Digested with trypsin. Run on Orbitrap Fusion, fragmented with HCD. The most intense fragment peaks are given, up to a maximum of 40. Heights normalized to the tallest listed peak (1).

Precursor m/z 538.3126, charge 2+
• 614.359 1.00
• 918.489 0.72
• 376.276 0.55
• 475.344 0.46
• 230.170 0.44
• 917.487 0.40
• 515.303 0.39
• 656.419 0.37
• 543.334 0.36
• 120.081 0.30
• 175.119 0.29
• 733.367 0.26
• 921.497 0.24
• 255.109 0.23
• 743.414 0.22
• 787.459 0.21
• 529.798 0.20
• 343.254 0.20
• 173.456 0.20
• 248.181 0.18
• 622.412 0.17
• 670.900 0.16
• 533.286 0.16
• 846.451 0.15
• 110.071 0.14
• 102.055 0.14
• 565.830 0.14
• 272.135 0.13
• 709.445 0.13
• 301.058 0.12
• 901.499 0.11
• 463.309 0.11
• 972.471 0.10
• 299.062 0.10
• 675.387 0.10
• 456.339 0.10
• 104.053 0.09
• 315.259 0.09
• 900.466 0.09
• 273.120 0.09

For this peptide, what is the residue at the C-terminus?
R, that is, arginine.

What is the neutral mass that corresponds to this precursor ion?
Result 1074.611 Da; calc: (m/z − 1.00728) × 2.

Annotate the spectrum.
175.119: y1 | 533.286: y4 | 733.367: y6 | 343.254: b1 | 543.334: b3 | 656.419: b4 | 787.459: b5 | 901.499: b6 | 272.135: y2-NH3 | 315.259: a1 | 529.798: p-NH3²⁺ | 102.055: imm(E) | 104.053: imm(M) | 230.170: whole tag

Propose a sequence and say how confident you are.
(+229.16)-LAEIMNR
P(correct): 98%
Lower-ranked matches: none close